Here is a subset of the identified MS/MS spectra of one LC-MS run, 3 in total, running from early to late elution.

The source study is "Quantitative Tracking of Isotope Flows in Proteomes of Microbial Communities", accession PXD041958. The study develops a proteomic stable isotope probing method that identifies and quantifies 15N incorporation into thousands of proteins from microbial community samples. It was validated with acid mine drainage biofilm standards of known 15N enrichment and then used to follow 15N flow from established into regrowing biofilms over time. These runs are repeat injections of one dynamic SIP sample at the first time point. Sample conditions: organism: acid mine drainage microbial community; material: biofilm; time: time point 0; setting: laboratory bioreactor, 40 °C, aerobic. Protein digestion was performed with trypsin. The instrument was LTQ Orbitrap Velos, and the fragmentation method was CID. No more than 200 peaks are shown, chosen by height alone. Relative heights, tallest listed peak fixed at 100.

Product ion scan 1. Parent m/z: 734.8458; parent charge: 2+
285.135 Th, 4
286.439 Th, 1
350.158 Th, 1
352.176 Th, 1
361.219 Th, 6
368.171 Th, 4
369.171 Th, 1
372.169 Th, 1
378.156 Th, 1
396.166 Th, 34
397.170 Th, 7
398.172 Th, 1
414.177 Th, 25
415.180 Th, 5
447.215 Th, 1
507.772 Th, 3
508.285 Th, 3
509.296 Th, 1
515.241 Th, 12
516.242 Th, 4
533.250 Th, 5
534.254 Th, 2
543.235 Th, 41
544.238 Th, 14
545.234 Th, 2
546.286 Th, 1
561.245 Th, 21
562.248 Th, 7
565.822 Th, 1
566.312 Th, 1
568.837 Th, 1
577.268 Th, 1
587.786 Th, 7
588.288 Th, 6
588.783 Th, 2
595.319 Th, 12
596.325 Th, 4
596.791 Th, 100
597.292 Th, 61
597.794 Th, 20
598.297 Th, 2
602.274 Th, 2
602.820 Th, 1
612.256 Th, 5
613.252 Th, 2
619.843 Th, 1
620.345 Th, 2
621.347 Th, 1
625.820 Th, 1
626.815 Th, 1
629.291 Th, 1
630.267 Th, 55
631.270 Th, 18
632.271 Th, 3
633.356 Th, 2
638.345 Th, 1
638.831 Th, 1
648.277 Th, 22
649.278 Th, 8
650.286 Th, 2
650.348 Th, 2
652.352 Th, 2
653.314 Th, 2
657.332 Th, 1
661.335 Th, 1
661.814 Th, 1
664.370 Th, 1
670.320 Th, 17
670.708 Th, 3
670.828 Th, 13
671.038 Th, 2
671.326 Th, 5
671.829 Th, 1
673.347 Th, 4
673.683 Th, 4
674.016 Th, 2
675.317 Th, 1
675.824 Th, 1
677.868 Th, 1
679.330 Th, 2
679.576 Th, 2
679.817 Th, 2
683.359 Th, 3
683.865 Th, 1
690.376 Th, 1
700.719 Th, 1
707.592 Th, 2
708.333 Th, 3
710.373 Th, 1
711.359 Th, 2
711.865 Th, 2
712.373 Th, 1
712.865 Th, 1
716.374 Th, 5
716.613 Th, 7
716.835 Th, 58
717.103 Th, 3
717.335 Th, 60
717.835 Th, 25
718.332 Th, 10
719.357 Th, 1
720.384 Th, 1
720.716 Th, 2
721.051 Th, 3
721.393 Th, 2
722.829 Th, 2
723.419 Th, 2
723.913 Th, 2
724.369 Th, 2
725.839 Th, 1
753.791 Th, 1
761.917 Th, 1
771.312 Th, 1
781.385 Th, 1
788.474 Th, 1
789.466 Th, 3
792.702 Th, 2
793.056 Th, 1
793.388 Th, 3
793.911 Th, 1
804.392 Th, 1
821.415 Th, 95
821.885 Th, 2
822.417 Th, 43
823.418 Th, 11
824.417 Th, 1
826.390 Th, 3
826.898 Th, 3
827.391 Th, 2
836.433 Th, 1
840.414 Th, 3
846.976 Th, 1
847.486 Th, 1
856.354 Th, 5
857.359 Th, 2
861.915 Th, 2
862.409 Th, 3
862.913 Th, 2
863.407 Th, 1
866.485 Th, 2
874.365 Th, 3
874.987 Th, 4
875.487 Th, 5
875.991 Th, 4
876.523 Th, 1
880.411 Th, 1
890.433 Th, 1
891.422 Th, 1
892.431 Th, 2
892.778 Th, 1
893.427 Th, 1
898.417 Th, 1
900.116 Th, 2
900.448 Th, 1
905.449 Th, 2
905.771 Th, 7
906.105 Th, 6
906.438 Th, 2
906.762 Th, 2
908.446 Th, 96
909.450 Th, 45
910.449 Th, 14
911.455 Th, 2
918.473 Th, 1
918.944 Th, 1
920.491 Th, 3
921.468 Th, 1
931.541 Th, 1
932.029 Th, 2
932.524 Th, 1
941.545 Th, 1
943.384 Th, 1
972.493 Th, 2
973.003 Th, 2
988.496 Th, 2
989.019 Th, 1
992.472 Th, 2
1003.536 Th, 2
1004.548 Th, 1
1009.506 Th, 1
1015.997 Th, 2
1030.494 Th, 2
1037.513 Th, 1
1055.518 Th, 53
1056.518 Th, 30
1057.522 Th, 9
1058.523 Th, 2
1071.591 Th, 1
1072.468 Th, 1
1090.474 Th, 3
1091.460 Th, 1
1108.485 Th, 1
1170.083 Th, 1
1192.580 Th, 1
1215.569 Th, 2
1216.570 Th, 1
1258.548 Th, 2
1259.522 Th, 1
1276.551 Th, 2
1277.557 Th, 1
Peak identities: 361.219 y3 +SVR, 508.285 y4 +F, 595.319 y5 +S, 724.369 y6 +E, 821.415 y7 +P, 908.446 y8 +S, 1055.518 y9 +F, 1192.580 y10 +H, 596.791 y10^2, 670.320 y11^2 +F, 414.177 b3 +EFH, 561.245 b4 +F, 648.277 b5 +S, 874.365 b7 +PE, 804.392 y7-NH3, 890.433 y8-H2O, 891.422 y8-NH3, 1037.513 y9-H2O, 587.786 y10-H2O^2, 661.814 y11-NH3^2, 396.166 b3-H2O, 543.235 b4-H2O, 630.267 b5-H2O, 856.354 b7-H2O, 1276.551 b11-H2O, 533.250 a4, 725.839 precursor-H2O^2, 285.135 FH internal, 372.169 HFS internal, 397.170 b3-H2O iso1, 398.172 b3-H2O iso2, 415.180 b3 iso1, 534.254 a4 iso1, 544.238 b4-H2O iso1, 562.248 b4 iso1, 588.288 y10-H2O^2 iso1, 596.325 y5 iso1, 597.292 y10^2 iso1, 597.794 y10^2 iso2, 598.297 y10^2 iso3, 631.270 b5-H2O iso1, 632.271 b5-H2O iso2, 649.278 b5 iso1, 650.286 b5 iso2, 670.828 y11^2 iso1, 671.326 y11^2 iso2, 671.829 y11^2 iso3, 822.417 y7 iso1, 823.418 y7 iso2, 824.417 y7 iso3, 857.359 b7-H2O iso1, 909.450 y8 iso1, 910.449 y8 iso2, 911.455 y8 iso3, 1056.518 y9 iso1, 1057.522 y9 iso2, 1058.523 y9 iso3, 1277.557 b11-H2O iso1
First choice: EFHFSPESFSVR
ID confidence: 0.99
Calculated mass: 1467.6783 Da
Share of listed intensity explained: 69%

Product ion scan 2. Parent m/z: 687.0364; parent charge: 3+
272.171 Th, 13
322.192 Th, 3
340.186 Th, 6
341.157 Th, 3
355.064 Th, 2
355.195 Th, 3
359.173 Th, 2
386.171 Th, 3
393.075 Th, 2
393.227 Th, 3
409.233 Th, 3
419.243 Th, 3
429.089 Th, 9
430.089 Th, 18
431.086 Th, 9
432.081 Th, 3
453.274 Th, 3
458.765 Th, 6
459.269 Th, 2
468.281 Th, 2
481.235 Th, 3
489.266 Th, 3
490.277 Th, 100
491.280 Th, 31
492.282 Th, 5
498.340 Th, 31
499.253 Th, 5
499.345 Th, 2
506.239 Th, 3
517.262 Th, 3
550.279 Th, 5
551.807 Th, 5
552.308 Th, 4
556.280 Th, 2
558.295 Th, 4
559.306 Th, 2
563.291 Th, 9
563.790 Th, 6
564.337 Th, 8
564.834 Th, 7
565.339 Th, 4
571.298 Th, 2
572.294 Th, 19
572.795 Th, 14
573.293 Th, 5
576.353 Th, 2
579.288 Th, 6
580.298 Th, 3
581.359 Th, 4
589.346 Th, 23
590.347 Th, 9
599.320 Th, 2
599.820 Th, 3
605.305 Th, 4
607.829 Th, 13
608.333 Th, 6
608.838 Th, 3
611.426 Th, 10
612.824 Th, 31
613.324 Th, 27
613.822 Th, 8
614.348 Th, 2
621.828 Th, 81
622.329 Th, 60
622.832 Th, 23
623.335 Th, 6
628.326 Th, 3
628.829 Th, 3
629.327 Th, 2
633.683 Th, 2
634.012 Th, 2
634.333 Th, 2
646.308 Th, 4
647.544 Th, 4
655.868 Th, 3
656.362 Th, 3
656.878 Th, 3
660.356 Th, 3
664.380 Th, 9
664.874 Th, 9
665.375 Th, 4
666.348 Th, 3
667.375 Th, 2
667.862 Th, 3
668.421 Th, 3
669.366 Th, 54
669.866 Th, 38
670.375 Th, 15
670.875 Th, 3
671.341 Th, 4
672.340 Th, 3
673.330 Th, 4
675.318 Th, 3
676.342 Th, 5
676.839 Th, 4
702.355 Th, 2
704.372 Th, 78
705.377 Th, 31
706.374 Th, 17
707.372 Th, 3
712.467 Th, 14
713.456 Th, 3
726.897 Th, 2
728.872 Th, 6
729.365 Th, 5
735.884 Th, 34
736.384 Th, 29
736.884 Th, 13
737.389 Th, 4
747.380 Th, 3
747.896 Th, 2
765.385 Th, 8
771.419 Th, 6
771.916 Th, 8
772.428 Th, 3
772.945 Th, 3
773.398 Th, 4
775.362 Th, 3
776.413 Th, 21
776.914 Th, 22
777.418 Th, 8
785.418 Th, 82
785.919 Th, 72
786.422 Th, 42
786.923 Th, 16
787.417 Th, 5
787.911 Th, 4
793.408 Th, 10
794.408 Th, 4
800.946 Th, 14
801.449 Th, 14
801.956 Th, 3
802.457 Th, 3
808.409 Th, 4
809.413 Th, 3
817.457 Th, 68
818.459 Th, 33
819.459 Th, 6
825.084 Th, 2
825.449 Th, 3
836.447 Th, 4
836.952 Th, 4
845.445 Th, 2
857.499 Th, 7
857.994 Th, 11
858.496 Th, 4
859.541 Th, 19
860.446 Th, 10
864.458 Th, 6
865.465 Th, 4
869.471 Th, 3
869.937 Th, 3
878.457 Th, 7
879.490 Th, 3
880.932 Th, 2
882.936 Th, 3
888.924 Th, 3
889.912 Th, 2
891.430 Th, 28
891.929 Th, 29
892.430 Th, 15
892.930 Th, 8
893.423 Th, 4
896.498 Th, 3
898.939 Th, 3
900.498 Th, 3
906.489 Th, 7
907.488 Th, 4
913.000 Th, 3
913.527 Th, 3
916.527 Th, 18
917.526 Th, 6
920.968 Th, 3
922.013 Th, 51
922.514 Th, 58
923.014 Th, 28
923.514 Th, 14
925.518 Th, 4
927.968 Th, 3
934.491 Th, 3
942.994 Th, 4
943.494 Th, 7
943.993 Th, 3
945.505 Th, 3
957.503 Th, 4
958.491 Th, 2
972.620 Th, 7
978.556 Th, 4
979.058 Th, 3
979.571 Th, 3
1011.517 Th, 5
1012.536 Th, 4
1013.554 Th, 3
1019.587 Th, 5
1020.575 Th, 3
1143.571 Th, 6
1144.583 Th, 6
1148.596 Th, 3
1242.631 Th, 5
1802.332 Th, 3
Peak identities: 322.192 y2 +FR, 393.227 y3 +A, 490.277 y4 +P, 589.346 y5 +V, 704.372 y6 +D, 817.457 y7 +L, 409.233 y7^2, 916.527 y8 +V, 458.765 y8^2, 551.807 y9^2 +W, 957.503 b9, 1143.571 b10 +W, 572.294 b10^2, 621.828 b11^2 +V, 735.884 b13^2 +LD, 785.418 b14^2 +V, 869.471 b16^2 +PA, 942.994 b17^2 +F, 563.291 b10-H2O^2, 612.824 b11-H2O^2, 669.366 b12-H2O^2, 776.413 b14-H2O^2, 934.491 b17-NH3^2, 459.269 y8^2 iso1, 491.280 y4 iso1, 492.282 y4 iso2, 552.308 y9^2 iso1, 563.790 b10-H2O^2 iso1, 572.795 b10^2 iso1, 573.293 b10^2 iso2, 590.347 y5 iso1, 613.324 b11-H2O^2 iso1, 613.822 b11-H2O^2 iso2, 622.329 b11^2 iso1, 622.832 b11^2 iso2, 623.335 b11^2 iso3, 669.866 b12-H2O^2 iso1, 705.377 y6 iso1, 706.374 y6 iso2, 707.372 y6 iso3, 736.384 b13^2 iso1, 736.884 b13^2 iso2, 737.389 b13^2 iso3, 776.914 b14-H2O^2 iso1, 777.418 b14-H2O^2 iso2, 785.919 b14^2 iso1, 786.422 b14^2 iso2, 786.923 b14^2 iso3, 818.459 y7 iso1, 819.459 y7 iso2, 917.526 y8 iso1, 943.494 b17^2 iso1, 943.993 b17^2 iso2, 1144.583 b10 iso1
First choice: LRTIEGTDAWVLDVPAFR
ID confidence: 0.99
Calculated mass: 2058.0898 Da
Share of listed intensity explained: 57%

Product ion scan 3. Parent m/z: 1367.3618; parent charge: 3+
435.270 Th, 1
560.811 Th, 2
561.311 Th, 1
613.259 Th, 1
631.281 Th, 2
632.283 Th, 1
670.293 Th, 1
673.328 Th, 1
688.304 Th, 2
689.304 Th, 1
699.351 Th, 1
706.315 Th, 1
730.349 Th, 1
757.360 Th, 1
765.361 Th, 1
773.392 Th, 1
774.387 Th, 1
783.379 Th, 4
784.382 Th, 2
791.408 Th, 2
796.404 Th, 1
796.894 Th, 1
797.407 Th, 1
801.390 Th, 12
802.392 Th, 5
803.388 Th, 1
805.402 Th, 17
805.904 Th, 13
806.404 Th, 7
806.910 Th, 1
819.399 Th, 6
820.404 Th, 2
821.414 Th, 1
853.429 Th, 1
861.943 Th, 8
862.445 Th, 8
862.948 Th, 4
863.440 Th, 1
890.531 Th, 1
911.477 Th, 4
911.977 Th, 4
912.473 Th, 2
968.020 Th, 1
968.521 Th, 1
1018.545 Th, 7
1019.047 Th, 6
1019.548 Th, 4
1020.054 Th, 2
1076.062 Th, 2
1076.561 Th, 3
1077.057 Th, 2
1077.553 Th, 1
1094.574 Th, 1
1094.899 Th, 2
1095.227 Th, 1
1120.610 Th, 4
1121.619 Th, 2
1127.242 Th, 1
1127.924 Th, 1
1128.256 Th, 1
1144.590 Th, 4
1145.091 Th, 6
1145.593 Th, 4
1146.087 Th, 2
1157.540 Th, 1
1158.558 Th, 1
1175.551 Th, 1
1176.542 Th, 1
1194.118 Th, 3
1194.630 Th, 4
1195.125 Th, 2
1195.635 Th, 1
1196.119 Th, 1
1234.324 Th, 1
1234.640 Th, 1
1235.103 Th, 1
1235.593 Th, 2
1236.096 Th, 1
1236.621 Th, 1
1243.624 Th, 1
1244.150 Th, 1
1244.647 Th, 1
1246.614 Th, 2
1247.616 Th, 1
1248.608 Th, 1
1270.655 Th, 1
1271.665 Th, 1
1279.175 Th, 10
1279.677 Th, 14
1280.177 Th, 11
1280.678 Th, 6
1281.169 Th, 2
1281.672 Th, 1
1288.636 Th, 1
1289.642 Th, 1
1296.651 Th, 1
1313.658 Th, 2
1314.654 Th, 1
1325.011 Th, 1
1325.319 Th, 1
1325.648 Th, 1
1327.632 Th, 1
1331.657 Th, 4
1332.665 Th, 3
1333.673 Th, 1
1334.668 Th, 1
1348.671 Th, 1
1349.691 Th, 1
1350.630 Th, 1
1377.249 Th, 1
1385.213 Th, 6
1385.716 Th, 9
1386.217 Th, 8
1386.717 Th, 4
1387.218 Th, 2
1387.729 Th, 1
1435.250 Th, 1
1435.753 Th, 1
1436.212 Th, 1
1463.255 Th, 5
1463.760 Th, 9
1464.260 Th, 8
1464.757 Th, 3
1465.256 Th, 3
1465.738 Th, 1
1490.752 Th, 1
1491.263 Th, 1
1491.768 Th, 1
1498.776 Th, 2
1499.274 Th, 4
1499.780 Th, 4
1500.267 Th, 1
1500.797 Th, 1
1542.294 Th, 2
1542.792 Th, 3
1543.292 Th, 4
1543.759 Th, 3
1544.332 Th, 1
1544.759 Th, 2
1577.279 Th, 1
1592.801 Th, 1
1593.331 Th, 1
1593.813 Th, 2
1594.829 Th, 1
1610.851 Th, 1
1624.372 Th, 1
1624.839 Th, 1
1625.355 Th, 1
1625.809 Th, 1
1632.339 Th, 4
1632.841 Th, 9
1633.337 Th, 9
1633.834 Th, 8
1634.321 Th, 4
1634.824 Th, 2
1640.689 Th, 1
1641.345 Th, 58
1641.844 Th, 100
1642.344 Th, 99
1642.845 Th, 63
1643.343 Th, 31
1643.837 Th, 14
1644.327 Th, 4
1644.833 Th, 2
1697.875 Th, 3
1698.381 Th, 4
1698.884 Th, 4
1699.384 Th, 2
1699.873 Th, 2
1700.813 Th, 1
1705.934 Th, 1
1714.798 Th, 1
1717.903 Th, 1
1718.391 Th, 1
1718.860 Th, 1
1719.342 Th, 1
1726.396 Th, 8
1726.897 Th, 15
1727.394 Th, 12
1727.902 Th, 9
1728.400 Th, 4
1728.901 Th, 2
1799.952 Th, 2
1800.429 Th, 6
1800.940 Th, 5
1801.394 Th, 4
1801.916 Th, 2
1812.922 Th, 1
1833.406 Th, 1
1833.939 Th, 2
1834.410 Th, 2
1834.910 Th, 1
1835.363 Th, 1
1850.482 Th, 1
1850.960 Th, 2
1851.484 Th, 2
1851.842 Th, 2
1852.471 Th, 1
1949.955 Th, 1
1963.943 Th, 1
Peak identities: 435.270 y3 +LFR, 890.531 y7, 1120.610 y9 +TE, 560.811 y9^2, 805.402 y13^2, 861.943 y14^2 +L, 911.477 y15^2 +V, 968.020 y16^2 +I, 1018.545 y17^2 +T, 1076.062 y18^2 +D, 1144.590 y19^2 +H, 1194.118 y20^2 +V, 1279.175 y22^2 +AV, 1385.213 y24^2 +PD, 1463.255 y26^2 +GV, 1498.776 y27^2 +A, 1542.294 y28^2 +S, 1592.801 y29^2 +T, 1641.345 y30^2 +P, 1726.396 y32^2 +GI, 1799.952 y33^2 +F, 706.315 b9, 819.399 b10 +I, 1331.657 b16, 1812.922 b21, 1949.955 b22 +H, 1490.752 b31^2, 1833.406 b37^2, 796.404 y13-H2O^2, 796.894 y13-NH3^2, 853.429 y14-NH3^2, 1234.640 y21-H2O^2, 1270.655 y22-NH3^2, 1632.339 y30-H2O^2, 1717.903 y32-NH3^2, 631.281 b8-H2O, 688.304 b9-H2O, 801.390 b10-H2O, 1313.658 b16-H2O, 791.408 a10, 561.311 y9^2 iso1, 632.283 b8-H2O iso1, 689.304 b9-H2O iso1, 802.392 b10-H2O iso1, 803.388 b10-H2O iso2, 805.904 y13^2 iso1, 806.404 y13^2 iso2, 806.910 y13^2 iso3, 820.404 b10 iso1, 821.414 b10 iso2, 862.445 y14^2 iso1, 862.948 y14^2 iso2, 911.977 y15^2 iso1, 912.473 y15^2 iso2, 968.521 y16^2 iso1, 1019.047 y17^2 iso1, 1019.548 y17^2 iso2, 1020.054 y17^2 iso3, 1076.561 y18^2 iso1, 1077.057 y18^2 iso2, 1077.553 y18^2 iso3, 1121.619 y9 iso1, 1145.091 y19^2 iso1, 1145.593 y19^2 iso2, 1146.087 y19^2 iso3, 1194.630 y20^2 iso1, 1195.125 y20^2 iso2, 1195.635 y20^2 iso3, 1279.677 y22^2 iso1, 1280.177 y22^2 iso2, 1280.678 y22^2 iso3, 1314.654 b16-H2O iso1, 1332.665 b16 iso1, 1333.673 b16 iso2, 1334.668 b16 iso3, 1385.716 y24^2 iso1, 1386.217 y24^2 iso2, 1386.717 y24^2 iso3, 1463.760 y26^2 iso1, 1464.260 y26^2 iso2, 1464.757 y26^2 iso3, 1491.263 b31^2 iso1, 1491.768 b31^2 iso2, 1499.274 y27^2 iso1, 1499.780 y27^2 iso2, 1542.792 y28^2 iso1, 1543.292 y28^2 iso2, 1632.841 y30-H2O^2 iso1, 1633.337 y30-H2O^2 iso2, 1633.834 y30-H2O^2 iso3, 1641.844 y30^2 iso1, 1642.344 y30^2 iso2, 1642.845 y30^2 iso3, 1718.391 y32-NH3^2 iso1, 1726.897 y32^2 iso1, 1727.394 y32^2 iso2, 1727.902 y32^2 iso3
First choice: AGSGGATFGIPTSAGVPDAVVHDTIVLPYNDTEALRDLFR
ID confidence: 0.99
Calculated mass: 4099.0651 Da
Share of listed intensity explained: 79%